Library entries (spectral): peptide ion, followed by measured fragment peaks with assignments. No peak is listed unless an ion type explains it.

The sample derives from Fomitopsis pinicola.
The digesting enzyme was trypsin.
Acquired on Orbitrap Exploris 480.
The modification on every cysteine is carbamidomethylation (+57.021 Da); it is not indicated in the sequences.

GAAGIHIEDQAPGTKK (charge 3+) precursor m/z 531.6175
[129.066,100%] "b2"
[129.102,92%] "y1-H2O"
[130.086,16%] "y1-NH3"
[147.113,31%] "y1"
[200.103,12%] "b3"
[256.129,19%] "internal PGT"
[256.664,14%] "y5-H2O²⁺"
[265.668,68%] "y5²⁺"
[275.207,20%] "y2"
[308.172,16%] "internal GIH"
[379.211,23%] "internal AGIH"
[384.227,16%] "internal PGTK"
[433.277,20%] "y4"
[495.217,13%] "internal HIED"
[601.369,23%] "y6"
[603.315,19%] "y11-H2O²⁺"
[612.322,25%] "y11²⁺"
[620.348,10%] "b7"
[697.382,22%] "y13²⁺"
[732.897,30%] "y14²⁺"
[733.399,32%] "y14²⁺ isotope"
[864.423,48%] "b9"
[955.470,9%] "y9-H2O"
[973.487,22%] "y9"
[992.479,23%] "b10"
[1086.583,23%] "y10"
Assignment confidence: 99%